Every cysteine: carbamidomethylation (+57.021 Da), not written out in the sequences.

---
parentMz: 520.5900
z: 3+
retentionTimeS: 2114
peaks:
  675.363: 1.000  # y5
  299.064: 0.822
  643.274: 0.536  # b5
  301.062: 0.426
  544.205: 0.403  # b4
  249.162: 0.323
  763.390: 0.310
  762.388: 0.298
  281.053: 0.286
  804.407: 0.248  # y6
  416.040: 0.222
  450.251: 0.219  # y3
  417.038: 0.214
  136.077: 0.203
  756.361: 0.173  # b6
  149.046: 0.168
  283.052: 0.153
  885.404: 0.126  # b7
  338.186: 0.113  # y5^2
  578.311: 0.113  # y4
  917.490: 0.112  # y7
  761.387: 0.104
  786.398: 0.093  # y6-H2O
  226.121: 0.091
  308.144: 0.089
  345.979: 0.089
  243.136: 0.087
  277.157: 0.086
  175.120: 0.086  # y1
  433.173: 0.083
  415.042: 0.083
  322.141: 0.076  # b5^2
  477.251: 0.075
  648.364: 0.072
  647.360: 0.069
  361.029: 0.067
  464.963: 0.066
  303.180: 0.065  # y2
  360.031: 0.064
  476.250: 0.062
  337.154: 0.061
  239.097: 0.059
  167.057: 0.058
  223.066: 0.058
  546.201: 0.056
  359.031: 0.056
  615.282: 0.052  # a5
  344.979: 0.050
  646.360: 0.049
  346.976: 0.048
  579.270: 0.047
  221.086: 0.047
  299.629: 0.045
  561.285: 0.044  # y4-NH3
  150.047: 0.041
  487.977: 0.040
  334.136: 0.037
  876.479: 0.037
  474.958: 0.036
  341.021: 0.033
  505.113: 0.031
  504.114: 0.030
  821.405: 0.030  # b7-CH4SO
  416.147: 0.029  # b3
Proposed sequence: HM[+15.9949]MQVIEPQFQR, about even; else HMM[+15.9949]QVIEPQFQR, about even
Localization is not certain.
From protein: F-box/WD repeat-containing protein 7 (FBXW7, Q969H0); Position in protein: 267-278

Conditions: Organism of origin: Homo sapiens. Proteolysis: trypsin. The technique used to fragment the peptides was HCD.